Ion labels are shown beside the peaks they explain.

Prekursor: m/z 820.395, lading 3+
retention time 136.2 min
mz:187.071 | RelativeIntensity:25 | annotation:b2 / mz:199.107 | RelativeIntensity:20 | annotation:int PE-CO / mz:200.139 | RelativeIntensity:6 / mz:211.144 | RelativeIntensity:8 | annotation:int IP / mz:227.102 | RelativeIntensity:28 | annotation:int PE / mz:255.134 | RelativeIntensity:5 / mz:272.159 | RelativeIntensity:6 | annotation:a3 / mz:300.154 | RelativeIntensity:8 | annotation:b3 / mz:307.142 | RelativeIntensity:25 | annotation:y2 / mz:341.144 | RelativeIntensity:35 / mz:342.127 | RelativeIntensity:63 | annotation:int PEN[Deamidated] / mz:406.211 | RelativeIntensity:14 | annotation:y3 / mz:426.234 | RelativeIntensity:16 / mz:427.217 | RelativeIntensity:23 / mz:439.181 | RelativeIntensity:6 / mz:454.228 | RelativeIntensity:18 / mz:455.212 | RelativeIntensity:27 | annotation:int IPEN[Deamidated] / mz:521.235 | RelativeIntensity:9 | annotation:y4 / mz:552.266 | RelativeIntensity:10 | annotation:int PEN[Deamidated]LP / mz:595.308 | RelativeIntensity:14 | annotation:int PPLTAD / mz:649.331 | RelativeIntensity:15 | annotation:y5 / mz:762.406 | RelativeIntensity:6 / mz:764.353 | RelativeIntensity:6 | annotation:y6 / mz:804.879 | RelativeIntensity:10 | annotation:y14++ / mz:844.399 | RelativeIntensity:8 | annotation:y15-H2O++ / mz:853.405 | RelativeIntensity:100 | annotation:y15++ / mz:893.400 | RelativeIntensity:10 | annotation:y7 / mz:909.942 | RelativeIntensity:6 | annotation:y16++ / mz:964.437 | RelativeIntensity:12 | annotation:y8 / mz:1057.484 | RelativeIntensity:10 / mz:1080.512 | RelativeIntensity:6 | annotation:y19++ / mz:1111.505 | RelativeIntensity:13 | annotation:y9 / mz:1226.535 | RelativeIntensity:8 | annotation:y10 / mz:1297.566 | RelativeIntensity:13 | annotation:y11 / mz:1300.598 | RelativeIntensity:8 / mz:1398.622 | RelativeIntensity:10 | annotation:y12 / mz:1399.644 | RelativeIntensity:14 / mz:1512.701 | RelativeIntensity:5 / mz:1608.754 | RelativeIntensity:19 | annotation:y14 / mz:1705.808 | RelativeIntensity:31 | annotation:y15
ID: DAIPEN[Deamidated]LPPLTADFAEDKDVC[Carbamidomethyl]K
Confidence in the match: highly likely
Mods: deamidation on N6 and carbamidomethylation on C21
Intensity explained: 77%
Bond coverage: 16 of 21
Observed mass: 2458.163 Da

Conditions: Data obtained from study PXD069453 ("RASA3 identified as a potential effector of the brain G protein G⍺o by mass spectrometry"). Sample from Mus musculus. Recorded for this sample: material: whole brain lysate immunoprecipitate; treatment: anti-Gαo IP, GTPγS; dose: 100 µM nucleotide; extract: gel plug in-gel tryptic digest. Digestion: trypsin. The instrument was Q Exactive Plus, and the fragmentation method was HCD.